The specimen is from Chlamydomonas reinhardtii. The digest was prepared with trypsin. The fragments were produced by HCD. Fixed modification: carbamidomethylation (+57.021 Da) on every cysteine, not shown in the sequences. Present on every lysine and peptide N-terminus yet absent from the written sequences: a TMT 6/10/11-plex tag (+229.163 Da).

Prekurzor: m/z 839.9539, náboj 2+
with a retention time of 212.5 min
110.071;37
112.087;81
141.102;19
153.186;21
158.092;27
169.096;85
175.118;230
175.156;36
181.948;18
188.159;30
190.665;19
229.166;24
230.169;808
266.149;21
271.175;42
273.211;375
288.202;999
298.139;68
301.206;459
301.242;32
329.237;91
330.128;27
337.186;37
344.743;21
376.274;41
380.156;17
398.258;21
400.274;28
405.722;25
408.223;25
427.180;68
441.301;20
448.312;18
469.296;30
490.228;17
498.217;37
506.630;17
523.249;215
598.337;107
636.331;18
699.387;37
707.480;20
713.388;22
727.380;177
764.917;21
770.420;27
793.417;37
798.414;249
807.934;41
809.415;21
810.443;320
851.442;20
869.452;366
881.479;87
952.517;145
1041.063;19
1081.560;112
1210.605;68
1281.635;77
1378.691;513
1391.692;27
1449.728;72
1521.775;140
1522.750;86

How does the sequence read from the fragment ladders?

The uncharged mass of the precursor at m/z 839.9539 (2+) is 1677.893 Da.

The y series is read from the C-terminus and starts from water plus a proton (19.018):
y1 175.118: +156.100 = R
y2 288.202: +113.084 = L/I
y 713.388: +425.186 = a gap of unknown composition
y 810.443: +97.055 = P
y 881.479: +71.036 = A
y 952.517: +71.038 = A
y 1081.560: +129.043 = E
y 1210.605: +129.045 = E
y 1281.635: +71.030 = A
y 1378.691: +97.056 = P
From the last y ion up to MH+: 300.21 = A with the terminal +229.16

b ladder from the N-terminus, baseline proton = 1.007:
b1 301.206: +300.199 = A with the terminal +229.16
b2 398.258: +97.052 = P
b3 469.296: +71.038 = A
b4 598.337: +129.041 = E
b5 727.380: +129.043 = E
b6 798.414: +71.034 = A
b7 869.452: +71.038 = A
b 1391.692: +522.240 = a gap of unknown composition
Taking water and the last b ion from MH+ leaves 269.20 = a gap that fits L/I + R (order open)

The steps fix APAEEAAP(425.186 Da)LR, where a mass stands for residues that they leave open. L stands for leucine or isoleucine, which have the same mass.

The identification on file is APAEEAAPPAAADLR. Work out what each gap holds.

- PAAAD: calculated 425.191, observed 425.186
Peptide mass: 1677.889 Da (calculated).

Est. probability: 99%
Fragment ions: 175.118 y_1 +R, 288.202 y_2 +L, 713.388 y_7, 810.443 y_8 +P, 405.722 y_8++, 881.479 y_9 +A, 952.517 y_10 +A, 1081.560 y_11 +E, 1210.605 y_12 +E, 1281.635 y_13 +A, 1378.691 y_14 +P, 301.206 b_1 +A, 398.258 b_2 +P, 469.296 b_3 +A, 598.337 b_4 +E, 727.380 b_5 +E, 798.414 b_6 +A, 869.452 b_7 +A, 1391.692 b_13, 158.092 y_1-NH3, 271.175 y_2-NH3, 793.417 y_8-NH3, 851.442 b_7-H2O, 273.211 a_1, 441.301 a_3, 699.387 a_5, 770.420 a_6, 141.102 PA-CO internal, 169.096 PA internal, 266.149 APP internal, 298.139 PAE internal, 330.128 AEE internal, 337.186 AAPP internal, 408.223 PPAAA internal, 427.180 PAEE internal, 498.217 PAEEA internal, 523.249 PPAAAD internal, 112.087 Imm-R-NH3, 230.169 cleaved tag